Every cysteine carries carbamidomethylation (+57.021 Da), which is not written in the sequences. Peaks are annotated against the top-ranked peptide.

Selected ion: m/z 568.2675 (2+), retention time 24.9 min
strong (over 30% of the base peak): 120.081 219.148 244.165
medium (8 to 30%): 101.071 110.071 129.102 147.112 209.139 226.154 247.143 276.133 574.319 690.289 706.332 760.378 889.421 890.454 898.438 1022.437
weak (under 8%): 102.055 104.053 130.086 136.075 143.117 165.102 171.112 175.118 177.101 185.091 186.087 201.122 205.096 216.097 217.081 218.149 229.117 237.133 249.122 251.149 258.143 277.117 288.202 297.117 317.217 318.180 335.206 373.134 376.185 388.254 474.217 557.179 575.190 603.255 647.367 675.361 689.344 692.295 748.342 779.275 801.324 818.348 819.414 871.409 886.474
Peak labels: 147.112 y(1) +K, 244.165 y(2) +P, 474.217 y(4) +DD, 603.255 y(5) +E, 690.289 y(6) +S, 818.348 y(7) +Q, 1022.437 y(9) +GF, 171.112 b(2) +LG, 318.180 b(3) +F, 129.102 y(1)-H2O, 130.086 y(1)-NH3, 226.154 y(2)-H2O, 801.324 y(7)-NH3, 143.117 a(2), 101.071 Imm-Q, 102.055 Imm-E, 120.081 Imm-F
Interpretation: LGFQSEDDPK (99%)
PTMs: none; Theoretical neutral mass: 1134.5193 Da; Mass error: +1.0 ppm; Intensity explained: 46%; Precursor neutral mass: 1134.520 Da

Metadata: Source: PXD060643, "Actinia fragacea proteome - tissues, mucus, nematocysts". The sample comes from Actinia fragacea. Conditions of this sample: extract: SDT buffer protein extract, trypsin digest. Protein digestion was performed with trypsin. MS/MS acquired on Q Exactive HF.